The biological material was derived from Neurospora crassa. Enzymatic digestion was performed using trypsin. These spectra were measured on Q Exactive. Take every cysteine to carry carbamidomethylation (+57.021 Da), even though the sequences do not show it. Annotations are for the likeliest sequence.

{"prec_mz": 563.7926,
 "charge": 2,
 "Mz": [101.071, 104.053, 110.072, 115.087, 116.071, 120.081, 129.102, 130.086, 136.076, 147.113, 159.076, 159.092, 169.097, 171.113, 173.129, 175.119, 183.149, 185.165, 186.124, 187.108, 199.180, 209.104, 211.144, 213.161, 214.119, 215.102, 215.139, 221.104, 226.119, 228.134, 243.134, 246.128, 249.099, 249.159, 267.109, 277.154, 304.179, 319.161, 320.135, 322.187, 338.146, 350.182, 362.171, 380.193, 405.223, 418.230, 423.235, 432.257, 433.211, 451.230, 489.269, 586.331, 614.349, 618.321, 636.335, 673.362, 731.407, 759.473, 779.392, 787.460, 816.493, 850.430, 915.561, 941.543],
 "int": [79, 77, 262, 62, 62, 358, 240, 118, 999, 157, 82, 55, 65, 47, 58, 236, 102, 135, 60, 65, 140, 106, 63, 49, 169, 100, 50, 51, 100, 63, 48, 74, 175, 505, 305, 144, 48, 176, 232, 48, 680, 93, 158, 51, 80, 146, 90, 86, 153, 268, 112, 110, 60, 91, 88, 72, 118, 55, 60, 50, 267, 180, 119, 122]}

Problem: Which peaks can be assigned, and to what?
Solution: y1 +K at 147.113; y3 +GD at 319.161; y4 +V at 418.230; y5 +A at 489.269; y6 +F at 636.335; y7 +E[Methyl] at 779.392; y8 +A at 850.430; b2 +YL at 277.154; y1-H2O at 129.102; y1-NH3 at 130.086; y6-H2O at 618.321; a2 at 249.159; internal-AVG at 228.134; internal-AE[Methyl]F at 362.171; internal-AE[Methyl]FA at 433.211; immonium F at 120.081; immonium Y at 136.076

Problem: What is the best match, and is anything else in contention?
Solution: YLAE[Methyl]FAVGDK
Reliability: strong